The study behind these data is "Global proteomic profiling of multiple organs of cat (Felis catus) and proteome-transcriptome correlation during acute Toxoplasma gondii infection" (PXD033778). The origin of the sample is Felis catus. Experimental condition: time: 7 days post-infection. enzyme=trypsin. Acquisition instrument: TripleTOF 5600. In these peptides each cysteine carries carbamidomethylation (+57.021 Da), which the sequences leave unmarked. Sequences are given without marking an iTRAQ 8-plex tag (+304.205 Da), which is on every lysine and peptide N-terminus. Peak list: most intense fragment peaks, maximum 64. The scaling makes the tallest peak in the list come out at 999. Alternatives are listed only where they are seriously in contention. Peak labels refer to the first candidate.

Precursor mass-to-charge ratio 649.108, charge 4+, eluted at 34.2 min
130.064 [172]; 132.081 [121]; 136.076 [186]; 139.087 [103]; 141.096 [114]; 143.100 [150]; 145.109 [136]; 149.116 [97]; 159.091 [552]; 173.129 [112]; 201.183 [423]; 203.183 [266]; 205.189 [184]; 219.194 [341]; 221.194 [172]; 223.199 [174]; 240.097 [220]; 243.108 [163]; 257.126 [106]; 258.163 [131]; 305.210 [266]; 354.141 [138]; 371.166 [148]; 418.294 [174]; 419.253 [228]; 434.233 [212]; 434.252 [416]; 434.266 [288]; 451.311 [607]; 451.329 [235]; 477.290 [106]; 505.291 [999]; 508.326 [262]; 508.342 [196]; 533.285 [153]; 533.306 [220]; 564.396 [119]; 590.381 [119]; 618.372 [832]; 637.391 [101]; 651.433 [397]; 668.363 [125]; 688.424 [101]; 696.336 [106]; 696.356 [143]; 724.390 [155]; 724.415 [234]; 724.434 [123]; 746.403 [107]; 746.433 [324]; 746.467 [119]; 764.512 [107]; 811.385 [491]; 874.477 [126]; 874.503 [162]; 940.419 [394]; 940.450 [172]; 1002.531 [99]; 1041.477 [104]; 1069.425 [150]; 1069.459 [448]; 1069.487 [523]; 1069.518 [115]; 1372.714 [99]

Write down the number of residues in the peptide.
Peptide length = 17 residues.

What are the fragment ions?
451.31 -> y1 +K | 508.34 -> y2 +G | 637.39 -> y3 +E | 724.42 -> y4 +S | 434.25 -> b1 +E | 505.29 -> b2 +A | 618.37 -> b3 +I | 746.43 -> b4 +Q | 874.50 -> b5 +Q | 1372.71 -> b9 | 477.29 -> a2 | 590.38 -> a3 | 371.17 -> int. QQN | 159.09 -> immonium W | 305.21 -> whole tag

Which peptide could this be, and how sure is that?
EAIQQQQNQLVWVSEGK
Confidence: confident, 99%

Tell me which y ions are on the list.
y1, y2, y3 and y4.

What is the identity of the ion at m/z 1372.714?
The ion at m/z 1372.714 is b9, corresponding to the first 9 residues (EAIQQQQNQ), charge 1+.

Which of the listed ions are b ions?
b1, b2, b3, b4, b5 and b9.